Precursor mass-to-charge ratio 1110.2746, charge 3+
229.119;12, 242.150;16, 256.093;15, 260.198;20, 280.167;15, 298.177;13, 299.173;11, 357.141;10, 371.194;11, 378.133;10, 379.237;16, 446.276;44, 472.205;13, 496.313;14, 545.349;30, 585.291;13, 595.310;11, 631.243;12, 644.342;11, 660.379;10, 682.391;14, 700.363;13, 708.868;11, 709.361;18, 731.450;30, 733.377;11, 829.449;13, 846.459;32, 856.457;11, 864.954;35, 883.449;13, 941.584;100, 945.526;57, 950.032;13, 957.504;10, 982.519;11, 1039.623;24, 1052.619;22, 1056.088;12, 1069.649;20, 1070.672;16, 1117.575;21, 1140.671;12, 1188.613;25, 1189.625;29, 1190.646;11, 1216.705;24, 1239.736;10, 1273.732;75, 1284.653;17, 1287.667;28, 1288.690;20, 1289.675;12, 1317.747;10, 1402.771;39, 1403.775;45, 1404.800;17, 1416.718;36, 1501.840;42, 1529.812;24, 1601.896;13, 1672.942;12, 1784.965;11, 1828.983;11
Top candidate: KLSDTSTLVGDAVELQAVVEGFQPISVVWLK
Match confidence: very high, 99%
Other candidates: none close
Molecular formula: C152H246N36O47 | Explained intensity: 71%
Matched peaks: y2 260.20 | y3 446.28 | y4 545.35 | y6 731.45 | y8 941.58 | y9 1069.65 | y10 1216.71 | y11 1273.73 | y12 1402.77 | y13 1501.84 | b7 733.38 | b8 846.46 | b9 945.53 | b11 1117.58 | b12 1188.61 | b13 1287.67 | b13 2+ 644.34 | b14 1416.72 | b14 2+ 708.87 | b15 1529.81 | b16 2+ 829.45 | b17 2+ 864.95 | y9-NH3 1052.62 | b14-NH3 2+ 700.36 | b17-NH3 2+ 856.46 | int VE 229.12 | int LQ 242.15 | int PIS-H2O 280.17 | int PIS 298.18 | int QAV 299.17 | int ELQ 371.19 | int PISVV 496.31 | int PISVVW 682.39 | b12 isotope 1189.63 | y12 isotope 1403.78

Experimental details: Organism: Sus scrofa domesticus. Sample details: material: decellularized heart extracellular matrix hydrogel. enzyme=trypsin. These are HCD spectra acquired on Q Exactive HF.